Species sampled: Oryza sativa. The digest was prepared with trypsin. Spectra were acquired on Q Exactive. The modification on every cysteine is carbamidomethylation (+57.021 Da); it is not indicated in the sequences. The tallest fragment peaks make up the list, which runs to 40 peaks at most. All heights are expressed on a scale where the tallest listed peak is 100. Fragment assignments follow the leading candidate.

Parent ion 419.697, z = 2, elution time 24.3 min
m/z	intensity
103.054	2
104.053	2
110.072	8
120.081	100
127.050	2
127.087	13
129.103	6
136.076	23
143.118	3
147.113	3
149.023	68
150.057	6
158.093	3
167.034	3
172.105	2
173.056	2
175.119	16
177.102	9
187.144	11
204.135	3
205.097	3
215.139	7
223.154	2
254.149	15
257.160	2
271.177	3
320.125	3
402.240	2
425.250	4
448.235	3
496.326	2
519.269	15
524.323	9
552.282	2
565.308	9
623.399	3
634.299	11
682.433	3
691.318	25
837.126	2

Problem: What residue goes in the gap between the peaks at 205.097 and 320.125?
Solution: The gap comes to 115.028. The residue that fits is aspartate (D), residue mass 115.027.

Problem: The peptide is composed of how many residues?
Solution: The peptide is 7 residues long.

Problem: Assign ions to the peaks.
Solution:
  175.119 y(1) +R
  448.235 y(3) +CL
  519.269 y(4) +A
  634.299 y(5) +D
  691.318 y(6) +G
  205.097 b(2) +FG
  320.125 b(3) +D
  158.093 y(1)-NH3
  271.177 y(2)-NH3
  177.102 a(2)
  173.056 internal GD
  120.081 immonium F

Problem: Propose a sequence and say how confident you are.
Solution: FGDACLR, probability 99%

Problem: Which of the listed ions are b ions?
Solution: b2 and b3.